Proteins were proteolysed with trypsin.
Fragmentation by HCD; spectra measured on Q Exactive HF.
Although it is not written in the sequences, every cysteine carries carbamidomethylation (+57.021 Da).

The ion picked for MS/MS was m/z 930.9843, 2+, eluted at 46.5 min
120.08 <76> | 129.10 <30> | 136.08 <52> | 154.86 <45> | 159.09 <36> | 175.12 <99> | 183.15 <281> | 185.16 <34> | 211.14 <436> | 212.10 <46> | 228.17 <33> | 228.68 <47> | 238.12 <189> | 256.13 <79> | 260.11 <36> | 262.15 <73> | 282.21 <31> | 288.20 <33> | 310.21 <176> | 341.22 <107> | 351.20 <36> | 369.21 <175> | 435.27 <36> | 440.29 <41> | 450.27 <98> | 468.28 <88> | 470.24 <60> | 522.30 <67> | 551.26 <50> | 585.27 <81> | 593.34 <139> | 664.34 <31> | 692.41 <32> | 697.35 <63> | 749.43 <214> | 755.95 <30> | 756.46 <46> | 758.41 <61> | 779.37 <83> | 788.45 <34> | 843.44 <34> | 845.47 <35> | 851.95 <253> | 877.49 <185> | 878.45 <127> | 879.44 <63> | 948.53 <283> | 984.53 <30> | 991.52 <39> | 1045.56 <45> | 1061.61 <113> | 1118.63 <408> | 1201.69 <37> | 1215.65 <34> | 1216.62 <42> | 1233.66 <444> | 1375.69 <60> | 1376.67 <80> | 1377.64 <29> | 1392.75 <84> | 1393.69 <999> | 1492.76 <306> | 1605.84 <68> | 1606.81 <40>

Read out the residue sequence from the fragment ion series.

The precursor has m/z 930.9843 and charge 2+, which gives a neutral mass of 1859.954 Da.

y ions read from the C-terminal end; the starting point is water plus a proton (19.018):
y1 175.12: +156.10 = R
y2 288.20: +113.08 = L/I
y3 435.27: +147.07 = F
y4 522.30: +87.03 = S
y5 593.34: +71.04 = A
y6 692.41: +99.07 = V
y7 749.43: +57.02 = G
y8 877.49: +128.06 = Q
y9 948.53: +71.04 = A
y10 1061.61: +113.08 = L/I
y11 1118.63: +57.02 = G
y12 1233.66: +115.03 = a gap consistent with D
y13 1393.69: +160.03 = C(+57.02)
y14 1492.76: +99.07 = V
y15 1605.84: +113.08 = L/I
From: last y ion; to: whole peptide (MH+); difference: 255.12 = an unassigned stretch

b series, read from the N-terminus, starting from a proton (1.007):
b ion 256.13: +255.12 = an unassigned stretch
b ion 369.21: +113.08 = L/I
b ion 468.28: +99.07 = V

The steps fix (255.12 Da)LVC(115.03 Da)GLAQGVASFLR, where a mass stands for residues that they leave open. Any L could be I.

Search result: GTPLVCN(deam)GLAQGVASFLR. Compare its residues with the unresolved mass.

The gap of 255.12 is GTP, calculated 255.122.
The gap of 115.03 is N(deam), calculated 115.027.
Calculated mass 1859.956 Da; observed 1859.954 Da.

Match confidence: 99%
Peak annotations: 120.08 imm. F, 175.12 y1, 183.15 int(PL-28), 211.14 int(PL), 238.12 b3-18, 256.13 b3, 260.11 int(VC), 288.20 y2, 310.21 int(PLV), 341.22 a4, 351.20 b4-18, 369.21 b4, 435.27 y3, 440.29 a5, 450.27 b5-18, 468.28 b5, 470.24 int(PLVC), 522.30 y4, 585.27 int(PLVCN(deam)), 593.34 y5, 692.41 y6, 697.35 y13^2+, 749.43 y7, 843.44 y16-17^2+, 851.95 y16^2+, 877.49 y8, 948.53 y9, 1061.61 y10, 1118.63 y11, 1215.65 y12-18, 1216.62 y12-17, 1233.66 y12, 1375.69 y13-18, 1376.67 y13-17, 1393.69 y13, 1492.76 y14, 1605.84 y15